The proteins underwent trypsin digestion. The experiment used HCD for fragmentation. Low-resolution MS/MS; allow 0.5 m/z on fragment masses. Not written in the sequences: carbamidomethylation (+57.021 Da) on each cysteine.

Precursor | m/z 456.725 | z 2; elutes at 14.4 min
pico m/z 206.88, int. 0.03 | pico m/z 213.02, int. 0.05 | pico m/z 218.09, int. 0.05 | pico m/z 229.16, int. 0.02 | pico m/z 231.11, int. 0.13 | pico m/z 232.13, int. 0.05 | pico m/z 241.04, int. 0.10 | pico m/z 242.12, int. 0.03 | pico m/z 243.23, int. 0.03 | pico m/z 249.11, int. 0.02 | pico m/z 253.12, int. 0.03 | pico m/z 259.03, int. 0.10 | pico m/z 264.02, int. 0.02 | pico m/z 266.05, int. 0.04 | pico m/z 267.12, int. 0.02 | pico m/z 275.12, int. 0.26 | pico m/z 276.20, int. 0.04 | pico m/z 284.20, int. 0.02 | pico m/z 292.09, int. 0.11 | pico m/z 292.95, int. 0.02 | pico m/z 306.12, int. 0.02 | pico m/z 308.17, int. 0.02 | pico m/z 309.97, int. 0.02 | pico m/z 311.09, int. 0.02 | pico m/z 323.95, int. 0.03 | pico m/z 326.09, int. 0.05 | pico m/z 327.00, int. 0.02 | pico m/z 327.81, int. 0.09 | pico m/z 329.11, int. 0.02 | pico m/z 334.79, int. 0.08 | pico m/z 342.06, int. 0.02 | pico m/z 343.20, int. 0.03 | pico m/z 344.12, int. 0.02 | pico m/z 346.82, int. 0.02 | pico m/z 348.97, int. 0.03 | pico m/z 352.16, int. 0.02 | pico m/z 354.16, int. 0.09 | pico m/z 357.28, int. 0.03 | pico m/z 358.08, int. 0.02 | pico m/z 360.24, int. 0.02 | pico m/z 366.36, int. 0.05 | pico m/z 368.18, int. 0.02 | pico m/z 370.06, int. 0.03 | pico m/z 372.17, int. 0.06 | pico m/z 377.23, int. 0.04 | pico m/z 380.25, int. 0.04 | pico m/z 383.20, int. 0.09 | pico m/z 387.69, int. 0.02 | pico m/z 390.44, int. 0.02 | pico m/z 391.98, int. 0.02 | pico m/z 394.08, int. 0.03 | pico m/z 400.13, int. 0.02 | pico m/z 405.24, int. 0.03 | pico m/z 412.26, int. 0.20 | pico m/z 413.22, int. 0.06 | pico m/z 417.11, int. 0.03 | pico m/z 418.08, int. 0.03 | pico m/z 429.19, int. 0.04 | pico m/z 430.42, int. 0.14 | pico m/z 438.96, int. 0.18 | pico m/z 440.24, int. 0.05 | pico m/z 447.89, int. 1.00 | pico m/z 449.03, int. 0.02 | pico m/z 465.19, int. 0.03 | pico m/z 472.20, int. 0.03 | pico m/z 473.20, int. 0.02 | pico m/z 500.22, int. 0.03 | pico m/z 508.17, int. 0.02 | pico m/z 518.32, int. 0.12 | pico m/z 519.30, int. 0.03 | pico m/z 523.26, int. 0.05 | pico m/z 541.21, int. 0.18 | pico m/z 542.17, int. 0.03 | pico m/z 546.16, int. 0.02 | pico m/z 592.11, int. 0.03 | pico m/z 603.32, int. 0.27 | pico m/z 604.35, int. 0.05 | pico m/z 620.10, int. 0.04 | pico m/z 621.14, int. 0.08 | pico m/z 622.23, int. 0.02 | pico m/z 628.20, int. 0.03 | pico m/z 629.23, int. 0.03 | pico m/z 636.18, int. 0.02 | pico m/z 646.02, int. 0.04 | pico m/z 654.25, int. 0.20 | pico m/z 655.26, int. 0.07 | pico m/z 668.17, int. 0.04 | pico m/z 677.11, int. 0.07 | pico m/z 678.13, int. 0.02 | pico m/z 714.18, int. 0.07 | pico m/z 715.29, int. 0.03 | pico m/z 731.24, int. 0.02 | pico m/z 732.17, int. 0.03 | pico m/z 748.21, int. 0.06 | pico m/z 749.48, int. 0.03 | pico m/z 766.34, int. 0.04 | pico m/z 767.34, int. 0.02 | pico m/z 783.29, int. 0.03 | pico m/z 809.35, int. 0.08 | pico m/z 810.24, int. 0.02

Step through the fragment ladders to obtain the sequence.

Converting the precursor at m/z 456.725 (2+) to neutral mass gives 911.435 Da.

Beginning at water plus a proton (19.018), read the y ions from the C-terminus:
y2 218.09: +199.07 = a gap consistent with A + K/Q
y3 275.12: +57.03 = G
y4 412.26: +137.14 = H
y5 541.21: +128.95 = E
y6 654.25: +113.04 = L/I
Last y ion to whole peptide (MH+): 258.19 = tentatively E + E

Beginning at a proton (1.007), read the b ions from the N-terminus:
b2 259.03: +258.02 = tentatively E + E
b3 372.17: +113.14 = L/I

Combined: [258.02]LEHG[199.07]. These steps give only the mass of each gap. Read L as L or I.

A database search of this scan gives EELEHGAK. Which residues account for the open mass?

- EE: calculated 258.085, observed 258.02
- AK: calculated 199.132, observed 199.07
Total: 911.435 Da calculated, 911.435 Da from the precursor.

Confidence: 99%
Ions assigned: [(218.09, "y2"), (231.11, "a2"), (241.04, "b2-H2O"), (259.03, "b2"), (275.12, "y3"), (327.81, "y6^2+"), (354.16, "b3-H2O"), (372.17, "b3"), (383.20, "y7-H2O^2+"), (412.26, "y4"), (413.22, "y4 iso1"), (447.89, "prec-H2O^2+"), (523.26, "y5-H2O"), (541.21, "y5"), (542.17, "y5 iso1"), (654.25, "y6"), (655.26, "y6 iso1")]